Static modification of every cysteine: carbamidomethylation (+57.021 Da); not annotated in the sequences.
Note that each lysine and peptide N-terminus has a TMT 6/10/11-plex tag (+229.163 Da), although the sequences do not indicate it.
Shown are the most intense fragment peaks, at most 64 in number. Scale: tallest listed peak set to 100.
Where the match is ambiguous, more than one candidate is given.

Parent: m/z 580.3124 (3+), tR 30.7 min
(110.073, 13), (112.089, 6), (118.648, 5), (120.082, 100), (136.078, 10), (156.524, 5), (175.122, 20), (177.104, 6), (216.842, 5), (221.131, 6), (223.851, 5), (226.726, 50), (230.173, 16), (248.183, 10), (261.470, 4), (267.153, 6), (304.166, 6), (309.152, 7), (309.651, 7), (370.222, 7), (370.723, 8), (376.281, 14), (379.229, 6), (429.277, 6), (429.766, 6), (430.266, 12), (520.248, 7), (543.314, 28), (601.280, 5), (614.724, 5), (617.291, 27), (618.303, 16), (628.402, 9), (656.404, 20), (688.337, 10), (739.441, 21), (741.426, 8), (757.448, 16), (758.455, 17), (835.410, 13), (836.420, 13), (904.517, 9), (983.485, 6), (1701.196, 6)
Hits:
- QAGGLTFFAPSEER: 99%
Modified residues: only the fixed ones | Molecular formula: C75[13C]4H120N19[15N]O24 | Intensity explained: 60% | Neutral mass: 1737.915 Da
Annotation: 112.089 [imm(R-NH3)], 120.082 [imm(F)], 175.122 [y1+], 230.173 [whole tag], 304.166 [y2+], 309.152 [y5++], 429.277 [b2+], 520.248 [y4+], 543.314 [b4+], 617.291 [y5+], 618.303 [y11-H2O++], 628.402 [a5+], 656.404 [b5+], 688.337 [y6+], 739.441 [b6-H2O+], 757.448 [b6+], 835.410 [y7+], 836.420 [y7+ M+1], 904.517 [b7+]

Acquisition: Material from Arabidopsis thaliana was analysed. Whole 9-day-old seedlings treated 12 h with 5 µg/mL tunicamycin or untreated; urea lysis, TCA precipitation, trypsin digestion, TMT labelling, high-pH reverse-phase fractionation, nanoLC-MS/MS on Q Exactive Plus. Experimental condition: material: whole seedlings. The protease used was trypsin. Which fragmentation method? HCD.